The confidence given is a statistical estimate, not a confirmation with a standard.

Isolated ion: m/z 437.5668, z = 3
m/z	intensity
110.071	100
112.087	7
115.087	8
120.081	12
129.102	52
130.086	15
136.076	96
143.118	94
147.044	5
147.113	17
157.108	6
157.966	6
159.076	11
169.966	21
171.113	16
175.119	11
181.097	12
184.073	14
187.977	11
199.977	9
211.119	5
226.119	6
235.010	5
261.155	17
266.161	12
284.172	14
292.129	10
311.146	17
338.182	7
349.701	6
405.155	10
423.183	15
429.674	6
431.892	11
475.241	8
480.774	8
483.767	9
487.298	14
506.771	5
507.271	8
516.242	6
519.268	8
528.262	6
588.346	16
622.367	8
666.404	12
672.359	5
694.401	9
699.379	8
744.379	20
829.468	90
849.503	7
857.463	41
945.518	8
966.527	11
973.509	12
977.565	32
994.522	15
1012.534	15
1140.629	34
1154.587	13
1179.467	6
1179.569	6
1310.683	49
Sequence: RVYRNFHYR (0.99)
Mods: none
Calculated mass: 1309.6792 Da
Precursor mass error: -0.5 ppm
Intensity explained: 30%
Bonds covered: 5 of 8
Source protein: Protein unc-50 homolog (UNC50, Q53HI1)
Location: 62-70
Protein's organism: Homo sapiens
Precursor neutral mass: 1309.679 Da
Peaks accounted for: 110.07 -> imm H, 112.09 -> imm R-NH3, 120.08 -> b2-NH3++, 136.08 -> imm Y, 157.11 -> y1-H2O+, 175.12 -> y1+, 338.18 -> y2+, 431.89 -> parent-NH3+++, 475.24 -> y3+, 528.26 -> y7++, 672.36 -> b5-NH3+, 945.52 -> a7+, 973.51 -> b7+, 1154.59 -> y8+, 1310.68 -> parent+

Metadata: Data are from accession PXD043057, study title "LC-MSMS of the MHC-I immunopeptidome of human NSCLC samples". Material from Homo sapiens was analysed. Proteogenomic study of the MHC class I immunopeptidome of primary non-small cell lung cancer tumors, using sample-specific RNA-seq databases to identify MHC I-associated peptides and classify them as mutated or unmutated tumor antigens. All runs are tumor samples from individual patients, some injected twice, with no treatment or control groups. Sample details: material: lung tumor tissue; clinical group: non-small cell lung carcinoma; extract: MHC class I immunoprecipitation (W6/32), eluted peptides. No protease was used to prepare these peptides. Acquisition was done on orbitrap.